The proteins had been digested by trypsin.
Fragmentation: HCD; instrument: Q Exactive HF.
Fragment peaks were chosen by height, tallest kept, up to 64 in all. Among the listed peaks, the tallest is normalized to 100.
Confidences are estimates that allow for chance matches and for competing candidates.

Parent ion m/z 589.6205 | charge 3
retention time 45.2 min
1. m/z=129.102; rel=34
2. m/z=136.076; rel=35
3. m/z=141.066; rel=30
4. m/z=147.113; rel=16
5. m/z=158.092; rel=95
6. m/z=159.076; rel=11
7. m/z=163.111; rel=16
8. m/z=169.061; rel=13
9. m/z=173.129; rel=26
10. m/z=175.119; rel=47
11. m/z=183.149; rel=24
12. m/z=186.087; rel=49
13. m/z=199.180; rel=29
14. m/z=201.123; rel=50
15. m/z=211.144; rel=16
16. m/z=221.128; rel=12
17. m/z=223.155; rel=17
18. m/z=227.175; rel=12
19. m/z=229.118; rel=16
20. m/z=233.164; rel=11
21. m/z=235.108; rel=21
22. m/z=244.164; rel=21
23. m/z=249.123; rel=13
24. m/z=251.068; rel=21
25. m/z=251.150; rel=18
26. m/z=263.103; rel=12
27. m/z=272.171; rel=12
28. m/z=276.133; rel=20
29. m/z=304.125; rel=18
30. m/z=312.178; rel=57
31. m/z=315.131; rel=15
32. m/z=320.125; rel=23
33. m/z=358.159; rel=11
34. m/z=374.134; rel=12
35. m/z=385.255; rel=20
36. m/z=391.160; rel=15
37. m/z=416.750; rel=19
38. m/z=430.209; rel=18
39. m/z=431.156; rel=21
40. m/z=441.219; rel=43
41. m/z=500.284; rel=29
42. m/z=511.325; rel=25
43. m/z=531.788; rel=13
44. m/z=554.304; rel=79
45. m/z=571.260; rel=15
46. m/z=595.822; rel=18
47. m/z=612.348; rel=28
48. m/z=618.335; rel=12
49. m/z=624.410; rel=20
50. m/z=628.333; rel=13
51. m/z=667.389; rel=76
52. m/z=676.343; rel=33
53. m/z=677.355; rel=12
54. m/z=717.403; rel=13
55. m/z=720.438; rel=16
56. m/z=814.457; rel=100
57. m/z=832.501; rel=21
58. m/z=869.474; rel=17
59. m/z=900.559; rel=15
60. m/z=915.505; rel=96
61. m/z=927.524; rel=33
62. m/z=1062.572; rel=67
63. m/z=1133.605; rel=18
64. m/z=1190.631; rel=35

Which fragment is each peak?
175.119 (y1) | 312.178 (y2) | 441.219 (y3) | 554.304 (y4) | 667.389 (y5) | 814.457 (y6) | 915.505 (y7) | 1062.572 (y8) | 531.788 (y8++) | 1133.605 (y9) | 1190.631 (y10) | 595.822 (y10++) | 186.087 (b2) | 315.131 (b3) | 169.061 (b2-NH3) | 158.092 (a2) | 199.180 (int(LL-CO)) | 221.128 (int(FT-CO)) | 227.175 (int(LL)) | 235.108 (int(DF-CO)) | 249.123 (int(FT)) | 263.103 (int(DF)) | 276.133 (int(FGA)) | 320.125 (int(DFG)) | 391.160 (int(DFGA))

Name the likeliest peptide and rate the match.
* NAEDFGAFTFLLEHR	firm

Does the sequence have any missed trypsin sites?
Count: 0.

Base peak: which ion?
The peak at m/z 814.457 is y6: the last 6 residues (FLLEHR), charge 1+.

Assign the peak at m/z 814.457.
Identity of m/z 814.457: y6 - the last 6 residues (FLLEHR), charge 1+.